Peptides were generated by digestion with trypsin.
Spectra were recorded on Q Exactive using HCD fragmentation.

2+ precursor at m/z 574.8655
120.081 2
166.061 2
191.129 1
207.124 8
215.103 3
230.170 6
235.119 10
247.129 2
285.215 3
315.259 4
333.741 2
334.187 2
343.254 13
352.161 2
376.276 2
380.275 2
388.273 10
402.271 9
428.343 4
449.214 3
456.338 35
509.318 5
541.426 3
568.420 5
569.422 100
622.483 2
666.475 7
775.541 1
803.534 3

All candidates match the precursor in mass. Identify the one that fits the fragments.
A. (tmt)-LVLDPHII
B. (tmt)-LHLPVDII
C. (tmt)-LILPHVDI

(tmt)-LILPHVDI, option C.

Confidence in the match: 99%
Annotation: int. PH-CO at 207.12 | int. VD at 215.10 | cleaved tag at 230.17 | int. PH at 235.12 | y2 at 247.13 | a1 at 315.26 | int. PHV at 334.19 | b1 at 343.25 | int. HVD at 352.16 | b5^2+ at 402.27 | a2 at 428.34 | int. PHVD at 449.21 | b2 at 456.34 | b7^2+ at 509.32 | a3 at 541.43 | b3 at 569.42 | b4 at 666.48 | a5 at 775.54 | b5 at 803.53